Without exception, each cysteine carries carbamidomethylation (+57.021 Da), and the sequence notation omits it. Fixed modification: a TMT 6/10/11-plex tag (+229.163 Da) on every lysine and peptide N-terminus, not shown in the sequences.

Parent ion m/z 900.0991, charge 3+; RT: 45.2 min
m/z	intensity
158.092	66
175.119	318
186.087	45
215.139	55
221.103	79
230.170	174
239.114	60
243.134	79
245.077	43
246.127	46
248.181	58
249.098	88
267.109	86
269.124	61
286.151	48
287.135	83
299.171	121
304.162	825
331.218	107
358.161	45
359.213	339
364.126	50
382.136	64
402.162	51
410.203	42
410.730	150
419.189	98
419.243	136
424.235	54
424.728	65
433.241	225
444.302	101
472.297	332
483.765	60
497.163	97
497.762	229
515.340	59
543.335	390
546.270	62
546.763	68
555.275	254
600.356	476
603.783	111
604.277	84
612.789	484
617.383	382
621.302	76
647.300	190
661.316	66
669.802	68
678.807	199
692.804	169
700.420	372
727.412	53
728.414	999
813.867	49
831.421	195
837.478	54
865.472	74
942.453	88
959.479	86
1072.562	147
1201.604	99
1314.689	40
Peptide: ELAGQHEDDCLELQGLLEDER, probability 99%
Calculated mass: 2697.2755 Da; Precursor mass error: -0.0 ppm; Share of listed intensity explained: 84%; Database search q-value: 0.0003; From protein: Coiled-coil domain containing 136 (Ccdc136, D4AAR7); Location: 189-209; Organism: Rattus norvegicus; Precursor neutral mass: 2697.275 Da
Peak assignments:
- 158.092: y1-NH3
- 175.119: y1
- 186.087: int. GQ
- 215.139: int. LE-CO
- 230.170: tag ion
- 239.114: int. HE-CO
- 243.134: int. LE
- 245.077: int. ED
- 249.098: int. HE-H2O
- 267.109: int. HE
- 286.151: y2-H2O
- 287.135: y2-NH3
- 299.171: int. LQG
- 304.162: y2
- 331.218: a1
- 358.161: int. LED
- 359.213: b1
- 364.126: int. HED-H2O
- 382.136: int. HED
- 402.162: y3-NH3
- 419.189: y3
- 424.235: b6-H2O++
- 424.728: b6-NH3++
- 433.241: b6++
- 444.302: a2
- 472.297: b2
- 497.163: int. HEDD
- 497.762: b7++
- 515.340: a3
- 543.335: b3
- 546.270: b8-H2O++
- 546.763: b8-NH3++
- 555.275: b8++
- 600.356: b4
- 603.783: b9-H2O++
- 604.277: b9-NH3++
- 612.789: b9++
- 661.316: y5
- 692.804: b10++
- 700.420: a5
- 728.414: b5
- 813.867: b12++
- 831.421: y7
- 837.478: a6
- 865.472: b6
- 942.453: y8-NH3
- 959.479: y8
- 1072.562: y9
- 1201.604: y10
- 1314.689: y11

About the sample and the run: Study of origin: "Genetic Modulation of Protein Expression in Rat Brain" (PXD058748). The sample under study is from Rattus norvegicus. The sample: material: whole brain. Digestion was done with trypsin. The measurements used Orbitrap Fusion as the mass spectrometer and HCD for fragmentation.